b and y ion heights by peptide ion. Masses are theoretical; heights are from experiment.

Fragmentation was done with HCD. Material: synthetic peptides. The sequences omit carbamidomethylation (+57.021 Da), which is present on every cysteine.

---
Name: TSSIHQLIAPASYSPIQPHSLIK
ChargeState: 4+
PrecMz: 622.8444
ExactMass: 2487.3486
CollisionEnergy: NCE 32
mz_array: [147.113, 189.087, 260.197, 327.664, 347.716, 373.281, 384.206, 411.745, 440.748, 460.313, 476.267, 513.284, 516.814, 524.793, 526.262, 536.963, 560.330, 597.372, 603.828, 641.861, 654.321, 685.377, 694.425, 720.896, 767.405, 769.422, 796.441, 804.941, 822.483, 880.489, 935.567, 951.526, 1032.620, 1119.652, 1282.715, 1369.747, 1440.785]
intensity_array: [16, 10, 8, 9, 13, 4, 15, 1, 8, 13, 5, 35, 47, 4, 13, 4, 31, 9, 2, 5, 36, 13, 100, 8, 70, 34, 2, 6, 16, 31, 6, 38, 46, 19, 5, 5, 2]
assignment: ["y1", "b2", "y2", "b6++", "y6++", "y3", "b7++", "y7++", "b8++", "y4", "b9++", "y14+++", "y9++", "b10++", "b5", "y15+++", "y10++", "y5", "b12++", "y11++", "b6", "y12++", "y6", "y13++", "b7", "y14++", "y22+++", "y15++", "y7", "b8", "y8", "b9", "y9", "y10", "y11", "y12", "y13"]

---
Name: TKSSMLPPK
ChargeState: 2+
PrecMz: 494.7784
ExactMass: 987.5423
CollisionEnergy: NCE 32
mz_array: [147.113, 230.150, 244.166, 317.182, 341.218, 444.255, 454.302, 585.343, 648.339, 672.375, 759.407]
intensity_array: [27, 26, 27, 3, 100, 11, 5, 7, 13, 10, 64]
assignment: ["y1", "b2", "y2", "b3", "y3", "y8++", "y4", "y5", "b6", "y6", "y7"]

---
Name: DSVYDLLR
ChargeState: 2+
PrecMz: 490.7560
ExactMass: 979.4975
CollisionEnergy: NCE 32
mz_array: [175.119, 203.066, 288.203, 302.135, 340.192, 401.287, 516.314, 679.377, 778.446]
intensity_array: [9, 14, 4, 3, 1, 25, 33, 100, 21]
assignment: ["y1", "b2", "y2", "b3", "y5++", "y3", "y4", "y5", "y6"]

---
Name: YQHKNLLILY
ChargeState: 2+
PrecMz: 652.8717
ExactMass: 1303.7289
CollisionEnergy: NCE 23
mz_array: [182.081, 292.129, 295.165, 408.249, 429.188, 449.251, 505.793, 507.311, 521.333, 557.283, 562.335, 571.340, 784.410, 876.555, 897.494, 1010.578, 1013.614, 1123.662]
intensity_array: [4, 7, 32, 4, 3, 13, 69, 8, 1, 1, 100, 2, 3, 2, 13, 30, 8, 2]
assignment: ["y1", "b2", "y2", "y3", "b3", "b7++", "b8++", "y8++", "y4", "b4", "b9++", "y9++", "b6", "y7", "b7", "b8", "y8", "b9"]

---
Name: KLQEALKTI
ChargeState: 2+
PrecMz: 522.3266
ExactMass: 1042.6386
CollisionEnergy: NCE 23
mz_array: [132.102, 233.150, 242.186, 361.245, 370.245, 401.737, 406.255, 456.779, 458.279, 474.329, 545.366, 570.325, 674.408, 683.409, 802.467, 811.504, 912.551, 915.551]
intensity_array: [5, 85, 11, 19, 7, 2, 5, 100, 2, 6, 8, 11, 9, 46, 16, 87, 3, 18]
assignment: ["y1", "y2", "b2", "y3", "b3", "y7++", "b7++", "b8++", "y8++", "y4", "y5", "b5", "y6", "b6", "y7", "b7", "b8", "y8"]

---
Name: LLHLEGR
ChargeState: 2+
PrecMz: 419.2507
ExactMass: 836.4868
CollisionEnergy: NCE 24
mz_array: [227.175, 232.140, 306.167, 361.183, 362.709, 364.234, 474.267, 477.318, 606.361, 611.326, 724.410]
intensity_array: [4, 5, 100, 7, 17, 13, 21, 2, 1, 21, 1]
assignment: ["b2", "y2", "y5++", "y3", "y6++", "b3", "y4", "b4", "b5", "y5", "y6"]

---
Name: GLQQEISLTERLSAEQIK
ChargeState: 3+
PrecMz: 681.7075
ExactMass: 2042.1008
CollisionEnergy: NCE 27
mz_array: [147.113, 171.113, 260.197, 299.171, 338.187, 427.230, 472.780, 537.301, 556.273, 587.825, 588.335, 644.367, 669.357, 687.883, 744.425, 808.946, 872.976, 937.005, 993.547]
intensity_array: [21, 14, 10, 14, 3, 5, 4, 3, 9, 12, 11, 13, 5, 79, 58, 64, 100, 31, 3]
assignment: ["y1", "b2", "y2", "b3", "y6++", "b4", "y8++", "y9++", "b5", "y10++", "y5", "y11++", "b6", "y12++", "y13++", "y14++", "y15++", "y16++", "y17++"]

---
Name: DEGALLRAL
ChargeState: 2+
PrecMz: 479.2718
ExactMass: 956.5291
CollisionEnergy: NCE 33
mz_array: [132.102, 203.139, 245.077, 293.208, 302.098, 359.240, 373.135, 472.324, 585.408, 656.445, 713.467, 842.509]
intensity_array: [6, 3, 26, 2, 13, 12, 4, 33, 44, 16, 100, 3]
assignment: ["y1", "y2", "b2", "y5++", "b3", "y3", "b4", "y4", "y5", "y6", "y7", "y8"]

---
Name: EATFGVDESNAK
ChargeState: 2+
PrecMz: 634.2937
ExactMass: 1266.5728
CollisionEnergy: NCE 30
mz_array: [147.113, 201.087, 218.150, 302.135, 332.193, 419.225, 483.730, 534.254, 548.267, 663.294, 762.363, 819.384, 966.453, 1067.500, 1138.537]
intensity_array: [7, 20, 4, 14, 6, 12, 9, 4, 14, 54, 22, 100, 30, 13, 1]
assignment: ["y1", "b2", "y2", "b3", "y3", "y4", "y9++", "y10++", "y5", "y6", "y7", "y8", "y9", "y10", "y11"]

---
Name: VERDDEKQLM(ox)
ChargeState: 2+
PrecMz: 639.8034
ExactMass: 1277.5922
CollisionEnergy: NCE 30
mz_array: [166.053, 279.137, 407.196, 436.709, 500.246, 500.738, 525.748, 535.291, 557.280, 590.269, 615.273, 664.333, 744.316, 779.360, 872.411, 1000.469, 1113.553]
intensity_array: [48, 67, 11, 7, 7, 48, 15, 7, 100, 4, 37, 11, 33, 4, 59, 41, 19]
assignment: ["y1", "y2", "y3", "b7++", "b4", "b8++", "y8++", "y4", "b9++", "y9++", "b5", "y5", "b6", "y6", "b7", "b8", "b9"]

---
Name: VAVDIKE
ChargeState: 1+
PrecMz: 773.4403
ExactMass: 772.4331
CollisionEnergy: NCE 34
mz_array: [171.113, 270.181, 276.155, 385.208, 389.239, 498.292, 504.266, 603.335, 674.372]
intensity_array: [53, 15, 68, 100, 26, 8, 15, 9, 5]
assignment: ["b2", "b3", "y2", "b4", "y3", "b5", "y4", "y5", "y6"]

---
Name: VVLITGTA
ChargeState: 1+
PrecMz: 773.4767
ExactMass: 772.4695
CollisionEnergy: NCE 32
mz_array: [191.103, 199.144, 248.124, 312.228, 349.172, 425.312, 462.256, 526.360, 575.340, 583.381]
intensity_array: [4, 69, 3, 100, 7, 8, 5, 6, 3, 2]
assignment: ["y2", "b2", "y3", "b3", "y4", "b4", "y5", "b5", "y6", "b6"]

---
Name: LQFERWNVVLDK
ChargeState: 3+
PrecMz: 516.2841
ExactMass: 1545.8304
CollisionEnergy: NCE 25
mz_array: [147.113, 242.150, 262.140, 375.224, 474.292, 487.746, 515.296, 537.280, 573.361, 579.817, 653.351, 717.380]
intensity_array: [2, 17, 2, 3, 4, 1, 2, 1, 1, 7, 100, 21]
assignment: ["y1", "b2", "y2", "y3", "y4", "b7++", "y8++", "b8++", "y5", "y9++", "y10++", "y11++"]

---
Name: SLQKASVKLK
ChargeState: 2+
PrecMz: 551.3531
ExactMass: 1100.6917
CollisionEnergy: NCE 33
mz_array: [147.113, 201.123, 260.197, 329.182, 388.292, 451.295, 457.277, 507.837, 528.314, 574.392, 615.346, 645.429, 714.414, 773.524, 842.509, 901.583, 955.594]
intensity_array: [71, 35, 42, 17, 19, 21, 6, 12, 23, 29, 10, 100, 23, 98, 6, 46, 15]
assignment: ["y1", "b2", "y2", "b3", "y3", "y8++", "b4", "y9++", "b5", "y5", "b6", "y6", "b7", "y7", "b8", "y8", "b9"]